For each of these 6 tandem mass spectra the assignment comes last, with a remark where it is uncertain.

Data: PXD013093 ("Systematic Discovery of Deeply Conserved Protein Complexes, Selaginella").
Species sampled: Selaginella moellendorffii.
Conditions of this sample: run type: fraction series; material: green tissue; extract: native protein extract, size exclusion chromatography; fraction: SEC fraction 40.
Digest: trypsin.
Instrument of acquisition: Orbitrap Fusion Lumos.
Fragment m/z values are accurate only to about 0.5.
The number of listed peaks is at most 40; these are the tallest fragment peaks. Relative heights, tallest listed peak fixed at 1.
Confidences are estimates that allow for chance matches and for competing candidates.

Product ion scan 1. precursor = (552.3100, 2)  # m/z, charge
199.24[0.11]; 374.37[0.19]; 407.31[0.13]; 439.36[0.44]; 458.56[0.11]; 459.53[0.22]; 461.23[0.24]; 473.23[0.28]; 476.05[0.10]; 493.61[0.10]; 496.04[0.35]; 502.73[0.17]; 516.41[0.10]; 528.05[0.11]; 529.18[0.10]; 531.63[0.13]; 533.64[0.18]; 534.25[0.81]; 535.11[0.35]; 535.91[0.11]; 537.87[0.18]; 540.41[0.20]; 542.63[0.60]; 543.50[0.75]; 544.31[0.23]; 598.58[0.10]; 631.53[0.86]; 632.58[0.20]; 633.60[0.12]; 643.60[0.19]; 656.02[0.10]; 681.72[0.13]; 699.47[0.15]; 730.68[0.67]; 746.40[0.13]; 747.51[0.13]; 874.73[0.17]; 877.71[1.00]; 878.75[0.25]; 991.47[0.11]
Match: unidentified
Precursor neutral mass: 1102.605 Da

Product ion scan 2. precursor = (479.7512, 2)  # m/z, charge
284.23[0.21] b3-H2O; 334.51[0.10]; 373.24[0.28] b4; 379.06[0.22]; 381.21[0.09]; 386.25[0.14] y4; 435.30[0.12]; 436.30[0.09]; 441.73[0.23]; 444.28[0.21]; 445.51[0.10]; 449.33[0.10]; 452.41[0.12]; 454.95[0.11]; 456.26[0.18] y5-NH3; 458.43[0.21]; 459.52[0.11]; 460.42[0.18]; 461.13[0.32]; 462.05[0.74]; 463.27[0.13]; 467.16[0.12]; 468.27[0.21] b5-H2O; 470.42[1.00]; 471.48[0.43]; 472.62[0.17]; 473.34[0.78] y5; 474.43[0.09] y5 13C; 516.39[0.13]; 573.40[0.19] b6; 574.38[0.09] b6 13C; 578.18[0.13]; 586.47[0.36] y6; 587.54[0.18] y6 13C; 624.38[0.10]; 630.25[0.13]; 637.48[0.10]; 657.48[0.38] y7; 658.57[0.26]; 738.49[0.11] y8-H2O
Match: DSVAISGGPR 98%
Theoretical neutral mass: 957.4880 Da
Precursor neutral mass: 957.488 Da
Order not fixed by the main ion series: D1-V3, G7-R10

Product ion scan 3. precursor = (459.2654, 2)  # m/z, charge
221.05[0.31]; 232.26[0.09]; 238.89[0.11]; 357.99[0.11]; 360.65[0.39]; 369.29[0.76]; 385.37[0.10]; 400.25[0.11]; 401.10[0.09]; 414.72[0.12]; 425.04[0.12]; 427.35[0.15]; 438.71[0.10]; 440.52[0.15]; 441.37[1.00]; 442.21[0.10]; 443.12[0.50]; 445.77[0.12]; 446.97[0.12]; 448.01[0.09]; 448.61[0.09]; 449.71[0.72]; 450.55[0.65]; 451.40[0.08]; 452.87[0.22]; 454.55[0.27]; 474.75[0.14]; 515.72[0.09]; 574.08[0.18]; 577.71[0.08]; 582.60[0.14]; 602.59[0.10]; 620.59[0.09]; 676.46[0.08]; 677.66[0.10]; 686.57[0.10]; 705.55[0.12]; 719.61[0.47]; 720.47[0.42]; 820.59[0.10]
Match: not identified
Precursor neutral mass: 916.516 Da

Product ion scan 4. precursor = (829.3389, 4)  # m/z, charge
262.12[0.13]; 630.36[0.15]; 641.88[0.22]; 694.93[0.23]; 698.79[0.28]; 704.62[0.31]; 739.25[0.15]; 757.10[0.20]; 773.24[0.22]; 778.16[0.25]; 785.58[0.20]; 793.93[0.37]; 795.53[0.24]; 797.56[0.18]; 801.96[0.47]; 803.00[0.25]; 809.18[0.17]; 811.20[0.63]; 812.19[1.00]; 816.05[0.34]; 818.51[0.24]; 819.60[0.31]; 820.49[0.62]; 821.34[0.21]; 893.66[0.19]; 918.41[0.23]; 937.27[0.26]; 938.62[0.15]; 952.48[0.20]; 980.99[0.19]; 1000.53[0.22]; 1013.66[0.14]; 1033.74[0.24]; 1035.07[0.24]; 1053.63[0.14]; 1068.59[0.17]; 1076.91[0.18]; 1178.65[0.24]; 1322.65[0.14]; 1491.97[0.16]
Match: not identified
Precursor neutral mass: 3313.326 Da

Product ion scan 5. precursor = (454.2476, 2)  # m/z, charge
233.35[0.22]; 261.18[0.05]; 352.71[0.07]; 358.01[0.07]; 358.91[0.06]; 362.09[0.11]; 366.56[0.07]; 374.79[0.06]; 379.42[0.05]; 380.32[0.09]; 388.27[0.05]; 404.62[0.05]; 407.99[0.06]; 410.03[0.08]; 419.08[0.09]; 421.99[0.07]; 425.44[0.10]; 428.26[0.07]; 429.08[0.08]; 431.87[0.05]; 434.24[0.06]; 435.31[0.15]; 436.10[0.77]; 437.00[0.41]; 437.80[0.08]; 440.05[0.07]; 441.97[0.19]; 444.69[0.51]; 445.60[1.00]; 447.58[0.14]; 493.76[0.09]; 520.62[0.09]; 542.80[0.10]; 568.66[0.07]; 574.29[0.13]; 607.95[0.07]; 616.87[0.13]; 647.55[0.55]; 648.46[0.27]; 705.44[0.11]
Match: no reliable match
Precursor neutral mass: 906.481 Da

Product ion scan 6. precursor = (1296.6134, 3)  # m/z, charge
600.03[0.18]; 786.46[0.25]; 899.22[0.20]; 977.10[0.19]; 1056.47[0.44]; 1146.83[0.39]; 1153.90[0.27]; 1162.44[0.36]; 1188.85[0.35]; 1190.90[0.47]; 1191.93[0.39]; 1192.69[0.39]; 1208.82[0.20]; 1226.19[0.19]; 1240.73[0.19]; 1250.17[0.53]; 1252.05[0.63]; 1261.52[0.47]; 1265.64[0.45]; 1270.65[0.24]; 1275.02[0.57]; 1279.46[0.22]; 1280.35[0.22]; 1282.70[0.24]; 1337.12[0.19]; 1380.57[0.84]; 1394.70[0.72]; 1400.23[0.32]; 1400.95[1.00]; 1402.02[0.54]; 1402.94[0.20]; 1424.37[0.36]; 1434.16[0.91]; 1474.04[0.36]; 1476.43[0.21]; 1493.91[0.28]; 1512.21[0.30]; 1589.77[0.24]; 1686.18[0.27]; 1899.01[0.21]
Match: no reliable match
Precursor neutral mass: 3886.818 Da